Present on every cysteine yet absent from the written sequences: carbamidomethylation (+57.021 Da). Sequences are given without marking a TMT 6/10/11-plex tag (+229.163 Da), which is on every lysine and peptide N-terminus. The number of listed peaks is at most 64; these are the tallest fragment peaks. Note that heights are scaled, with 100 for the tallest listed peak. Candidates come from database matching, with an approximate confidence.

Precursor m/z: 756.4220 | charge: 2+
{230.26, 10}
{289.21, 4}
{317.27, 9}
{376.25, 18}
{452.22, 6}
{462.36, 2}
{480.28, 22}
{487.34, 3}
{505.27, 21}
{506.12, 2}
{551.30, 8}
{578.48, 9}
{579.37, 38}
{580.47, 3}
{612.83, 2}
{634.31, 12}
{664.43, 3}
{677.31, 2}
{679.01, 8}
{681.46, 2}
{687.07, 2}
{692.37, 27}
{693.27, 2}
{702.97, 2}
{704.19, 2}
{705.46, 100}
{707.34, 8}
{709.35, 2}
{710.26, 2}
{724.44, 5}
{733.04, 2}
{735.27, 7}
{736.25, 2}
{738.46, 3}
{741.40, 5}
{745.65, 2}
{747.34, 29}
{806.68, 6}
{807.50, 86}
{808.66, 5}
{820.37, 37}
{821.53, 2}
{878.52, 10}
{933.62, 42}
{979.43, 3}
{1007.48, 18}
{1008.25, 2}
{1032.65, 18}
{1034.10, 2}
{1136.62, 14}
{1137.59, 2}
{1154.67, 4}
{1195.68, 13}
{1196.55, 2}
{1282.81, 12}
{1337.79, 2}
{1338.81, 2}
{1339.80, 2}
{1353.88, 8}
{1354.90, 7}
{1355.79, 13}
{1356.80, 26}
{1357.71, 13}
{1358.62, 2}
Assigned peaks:
y(1): 376.25
y(2): 505.27
y(3): 634.31
y(4): 705.46
y(5): 820.37
y(6): 933.62
y(7): 1032.65
y(8): 1195.68
b(1): 317.27
b(2): 480.28
b(3): 579.37
b(4): 692.37
b(5): 807.50
b(6): 878.52
b(7): 1007.48
b(8): 1136.62
y(2)-H2O: 487.34
b(2)-H2O: 462.36
a(1): 289.21
a(2): 452.22
a(3): 551.30
a(4): 664.43
p-H2O++: 747.34
y(2) iso1: 506.12
b(3) iso1: 580.47
b(4) iso1: 693.27
b(5) iso1: 808.66
y(5) iso1: 821.53
b(8) iso1: 1137.59
y(8) iso1: 1196.55
Assignment: SYVIDAEEK [secure, 99%]
Mods: only the fixed ones
Elemental formula: C62[13C]8H112N12[15N]2O22
Calculated monoisotopic mass: 1510.8285 Da
Share of listed intensity explained: 75%
Backbone bonds with an ion: 8 of 8
Protein's organism: Paratrimastix pyriformis
Neutral mass: 1510.829 Da

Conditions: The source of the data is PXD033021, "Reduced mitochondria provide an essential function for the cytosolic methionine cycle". The biological source of the sample is Paratrimastix pyriformis. For digestion, trypsin was used. Which instrument and fragmentation? Orbitrap Fusion and CID. Fragment tolerance: 0.5 m/z.